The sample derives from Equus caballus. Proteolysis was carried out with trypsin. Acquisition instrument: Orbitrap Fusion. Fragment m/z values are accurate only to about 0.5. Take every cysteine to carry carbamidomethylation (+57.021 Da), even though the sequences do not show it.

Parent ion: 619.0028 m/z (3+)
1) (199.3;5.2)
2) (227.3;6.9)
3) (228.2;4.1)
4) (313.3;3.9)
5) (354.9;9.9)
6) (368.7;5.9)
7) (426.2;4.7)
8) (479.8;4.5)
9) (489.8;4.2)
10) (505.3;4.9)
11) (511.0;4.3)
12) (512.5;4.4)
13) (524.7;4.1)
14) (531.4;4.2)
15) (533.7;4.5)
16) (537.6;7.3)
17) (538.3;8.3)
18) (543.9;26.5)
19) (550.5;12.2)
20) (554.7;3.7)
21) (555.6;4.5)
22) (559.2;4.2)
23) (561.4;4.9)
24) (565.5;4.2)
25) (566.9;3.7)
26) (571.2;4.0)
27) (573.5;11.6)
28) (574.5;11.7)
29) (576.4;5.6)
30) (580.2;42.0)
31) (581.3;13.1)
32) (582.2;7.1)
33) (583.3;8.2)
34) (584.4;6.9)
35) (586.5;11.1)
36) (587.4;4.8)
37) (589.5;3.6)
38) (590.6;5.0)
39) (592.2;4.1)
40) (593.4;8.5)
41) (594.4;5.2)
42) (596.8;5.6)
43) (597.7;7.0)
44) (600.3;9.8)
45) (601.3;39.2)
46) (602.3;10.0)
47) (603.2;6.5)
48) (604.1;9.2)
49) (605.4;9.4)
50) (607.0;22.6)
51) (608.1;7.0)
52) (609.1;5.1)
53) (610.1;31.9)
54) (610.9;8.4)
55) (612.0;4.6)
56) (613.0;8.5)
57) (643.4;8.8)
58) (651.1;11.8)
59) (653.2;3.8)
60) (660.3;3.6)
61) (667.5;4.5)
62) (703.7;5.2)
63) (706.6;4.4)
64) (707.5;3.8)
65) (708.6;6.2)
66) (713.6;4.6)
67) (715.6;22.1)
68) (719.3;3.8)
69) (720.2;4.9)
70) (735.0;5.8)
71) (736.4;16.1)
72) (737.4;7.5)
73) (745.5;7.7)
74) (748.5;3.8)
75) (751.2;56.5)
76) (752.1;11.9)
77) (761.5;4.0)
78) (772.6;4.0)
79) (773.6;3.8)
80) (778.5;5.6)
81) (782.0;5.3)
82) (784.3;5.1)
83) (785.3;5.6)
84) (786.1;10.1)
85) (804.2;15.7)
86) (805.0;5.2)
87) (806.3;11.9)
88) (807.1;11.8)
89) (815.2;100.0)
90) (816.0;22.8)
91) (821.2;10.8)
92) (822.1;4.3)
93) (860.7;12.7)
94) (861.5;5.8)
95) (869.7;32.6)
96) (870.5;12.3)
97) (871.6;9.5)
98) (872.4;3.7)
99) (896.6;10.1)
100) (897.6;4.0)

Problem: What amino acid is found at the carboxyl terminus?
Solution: That is arginine (R).

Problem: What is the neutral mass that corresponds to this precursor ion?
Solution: 1853.987 Da. Working: subtract the proton mass 1.00728 from the m/z, then multiply by 3.

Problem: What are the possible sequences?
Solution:
#1 ILQAEESTARLPEEIR (confidence 99%)

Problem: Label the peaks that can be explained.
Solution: [(643.4, "y5"), (586.5, "y10 2+"), (651.1, "y11 2+"), (715.6, "y12 2+"), (751.2, "y13 2+"), (815.2, "y14 2+"), (543.9, "y14 3+"), (227.3, "b2"), (426.2, "b4"), (550.5, "b10 2+"), (607.0, "b11 2+"), (538.3, "b5-NH3")]

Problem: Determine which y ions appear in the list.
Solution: y5, y10, y11, y12, y13 and y14.

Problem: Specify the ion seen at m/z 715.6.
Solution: It is y12 2+ at m/z 715.6: the last 12 residues (EESTARLPEEIR), charge 2+.

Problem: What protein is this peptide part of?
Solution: Cytoskeleton associated protein 4 (CKAP4, F6VUR4), residues 339 to 354.

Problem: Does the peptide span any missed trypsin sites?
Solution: 1: after R10.